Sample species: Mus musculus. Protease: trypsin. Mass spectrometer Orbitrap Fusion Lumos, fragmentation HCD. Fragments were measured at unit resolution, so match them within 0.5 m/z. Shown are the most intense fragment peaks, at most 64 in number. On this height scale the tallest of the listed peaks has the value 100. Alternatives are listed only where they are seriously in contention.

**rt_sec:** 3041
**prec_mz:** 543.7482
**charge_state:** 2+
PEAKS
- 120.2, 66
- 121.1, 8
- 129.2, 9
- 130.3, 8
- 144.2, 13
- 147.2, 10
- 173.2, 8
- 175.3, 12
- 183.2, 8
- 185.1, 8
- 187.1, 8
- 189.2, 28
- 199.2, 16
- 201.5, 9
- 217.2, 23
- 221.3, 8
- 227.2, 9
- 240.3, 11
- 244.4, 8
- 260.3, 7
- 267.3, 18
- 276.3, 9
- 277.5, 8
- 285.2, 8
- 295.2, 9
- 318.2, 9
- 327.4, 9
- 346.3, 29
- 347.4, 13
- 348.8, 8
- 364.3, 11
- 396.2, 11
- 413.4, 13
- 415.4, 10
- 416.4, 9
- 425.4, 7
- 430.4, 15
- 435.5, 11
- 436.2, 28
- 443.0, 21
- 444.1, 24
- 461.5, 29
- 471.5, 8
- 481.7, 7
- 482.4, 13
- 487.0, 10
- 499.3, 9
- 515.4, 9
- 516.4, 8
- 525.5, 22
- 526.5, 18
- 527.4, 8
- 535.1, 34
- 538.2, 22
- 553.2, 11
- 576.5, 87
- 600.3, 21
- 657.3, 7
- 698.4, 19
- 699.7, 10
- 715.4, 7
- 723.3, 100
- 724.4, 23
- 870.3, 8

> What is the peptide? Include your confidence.
DTFFDNATR 0.99

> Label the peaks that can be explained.
120.2 -> imm F, 175.3 -> y1, 189.2 -> a2, 199.2 -> b2-H2O, 217.2 -> b2, 276.3 -> y2, 346.3 -> b3-H2O, 364.3 -> b3, 461.5 -> y4, 535.1 -> parent-H2O 2+, 576.5 -> y5, 723.3 -> y6, 724.4 -> y6 isotope

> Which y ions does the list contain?
y1, y2, y4, y5 and y6.

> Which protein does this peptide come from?
Anoctamin-2 (Ano2, Q8CFW1), residues 269 to 277.

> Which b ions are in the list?
b2 and b3.

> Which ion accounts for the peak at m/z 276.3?
Peak m/z 276.3 -> y2: the last 2 residues (TR), charge 1+.